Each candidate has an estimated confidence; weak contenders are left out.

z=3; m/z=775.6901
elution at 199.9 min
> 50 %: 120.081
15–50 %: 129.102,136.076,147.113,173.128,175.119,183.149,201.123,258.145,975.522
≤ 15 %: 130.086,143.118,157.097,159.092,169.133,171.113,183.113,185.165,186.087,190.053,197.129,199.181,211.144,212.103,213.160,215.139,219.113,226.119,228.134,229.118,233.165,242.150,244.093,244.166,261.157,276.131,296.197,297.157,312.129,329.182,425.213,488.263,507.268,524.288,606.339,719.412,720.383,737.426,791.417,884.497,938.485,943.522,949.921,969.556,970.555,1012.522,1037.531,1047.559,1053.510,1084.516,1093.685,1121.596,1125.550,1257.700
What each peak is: 120.081 (imm F), 136.076 (imm Y), 175.119 (y1+), 720.383 (y6+), 791.417 (y7+), 1053.510 (y9+), 507.268 (y4+), 938.485 (y8+), 606.339 (y5+)
First choice: YGM[Oxidation]NC[Carbamidomethyl]LIQFEDFANVNAFR (90%)
Mods: oxidation on M3 and carbamidomethylation on C5 | Formula: C103H149N27O31S2 | Error: +5.6 ppm | Matched intensity: 28% | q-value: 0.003

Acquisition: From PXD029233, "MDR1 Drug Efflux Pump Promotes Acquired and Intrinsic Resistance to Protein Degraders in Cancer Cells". The analysed material came from Homo sapiens. Experimental condition: strain: SUM159; material: cancer cells; resistance: MZ1-resistant; extract: total proteome. Protein digestion was performed with trypsin. Tandem mass spectra were obtained by HCD.